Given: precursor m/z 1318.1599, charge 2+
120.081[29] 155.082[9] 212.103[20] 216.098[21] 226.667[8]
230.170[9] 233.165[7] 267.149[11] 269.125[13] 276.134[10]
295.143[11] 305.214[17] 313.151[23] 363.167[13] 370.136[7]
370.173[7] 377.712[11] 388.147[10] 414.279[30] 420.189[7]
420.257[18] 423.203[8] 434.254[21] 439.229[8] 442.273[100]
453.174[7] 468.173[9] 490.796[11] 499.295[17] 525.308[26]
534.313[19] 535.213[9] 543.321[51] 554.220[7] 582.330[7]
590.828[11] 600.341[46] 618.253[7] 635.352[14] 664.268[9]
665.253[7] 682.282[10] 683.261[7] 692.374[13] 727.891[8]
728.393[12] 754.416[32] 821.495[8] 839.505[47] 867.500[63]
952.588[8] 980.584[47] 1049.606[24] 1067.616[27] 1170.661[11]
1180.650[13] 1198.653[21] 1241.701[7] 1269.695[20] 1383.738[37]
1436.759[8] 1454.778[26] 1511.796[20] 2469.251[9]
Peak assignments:
442.27,b1
543.32,b2
600.34,b3
754.42,b5
867.50,b6
980.58,b7
1067.62,b8
1198.65,b9
1269.70,b10
1383.74,b11
692.37,b11++
1454.78,b12
727.89,b12++
1511.80,b13
525.31,b2-H2O
582.33,b3-H2O
1049.61,b8-H2O
1180.65,b9-H2O
1436.76,b12-H2O
414.28,a1
839.51,a6
952.59,a7
1170.66,a9
1241.70,a10
155.08,GP internal
212.10,PN internal
216.10,NT internal
267.15,FF-CO internal
269.13,GPN internal
276.13,QF internal
295.14,FF internal
313.15,PNT internal
363.17,SQF internal
370.17,GPNT internal
420.19,GSQF internal
423.20,QFF internal
120.08,immonium F
305.21,tag ion
728.39,b12++ M+1
Assignment: [TMTpro]-HTGPGILSMANAGPNTNGSQFFI, 0.99
Modifications: a TMTpro tag on the N-terminus
Calculated mass: 2634.3185 Da
Error: -5.0 ppm
Share of listed intensity explained: 78%
Cleavages seen: 12 of 22
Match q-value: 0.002
Source protein: Peptidyl-prolyl cis-trans isomerase A (PPIA, P62937)
Protein positions: 92-114
Observed mass: 2634.305 Da
Specificity: one end was not made by the enzyme
Order not fixed by the main ion series: P4-G5, P14-I23

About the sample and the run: Sample organism: Homo sapiens. Conditions of this sample: strain: LNCaP; material: nuclear lysate. The digesting enzyme was trypsin. Setup: Orbitrap Exploris 480, HCD.